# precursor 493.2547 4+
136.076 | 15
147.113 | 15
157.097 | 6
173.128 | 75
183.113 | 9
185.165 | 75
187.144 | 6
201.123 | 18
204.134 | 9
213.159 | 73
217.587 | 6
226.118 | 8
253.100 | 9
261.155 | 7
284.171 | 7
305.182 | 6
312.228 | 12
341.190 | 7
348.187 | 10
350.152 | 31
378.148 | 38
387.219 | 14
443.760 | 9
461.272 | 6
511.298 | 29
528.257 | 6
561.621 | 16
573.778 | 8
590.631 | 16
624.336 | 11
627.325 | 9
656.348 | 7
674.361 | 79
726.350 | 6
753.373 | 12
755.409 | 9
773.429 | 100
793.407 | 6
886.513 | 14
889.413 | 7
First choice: SLSPQDRAAYKEYISNK [confident, 99%]
Modifications: none
Chemical formula: C86H136N24O29
Calculated mass: 1968.9905 Da
Error: -0.4 ppm
Explained intensity: 27%
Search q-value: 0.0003
Protein: Nucleolar transcription factor 1 (Ubtf, P25976)
Protein's organism: Mus musculus
Neutral mass: 1968.990 Da
Ions assigned: y1+ 147.113, y2+ 261.155, y3+ 348.187, y4+ 461.272, y5+ 624.336, y6+ 753.373, y13++ 793.407, y14+++ 561.621, y15+++ 590.631, b2+ 201.123, b2-H2O+ 183.113, a2+ 173.128, imm Y 136.076
Likely co-fragmented peptide: VLVYGLGHK, charge 2, m/z 493.30; its peaks: b2+ 213.159, y2+ 284.171, b3+ 312.228, y3+ 341.190, y5+ 511.298, y6+ 674.361, y7+ 773.429, y8+ 886.513

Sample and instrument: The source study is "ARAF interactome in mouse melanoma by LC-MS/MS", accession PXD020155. Taxon: Mus musculus. Recorded for this sample: strain: NRAS-mutated mouse melanoma cells; material: cultured melanoma cells; medium: HAM F-12 with 10% fetal bovine serum; extract: anti-ARAF immunoprecipitation, on-bead tryptic digest. Protease used: trypsin. Instrument used: Q Exactive HF-X. Fragmentation used: HCD.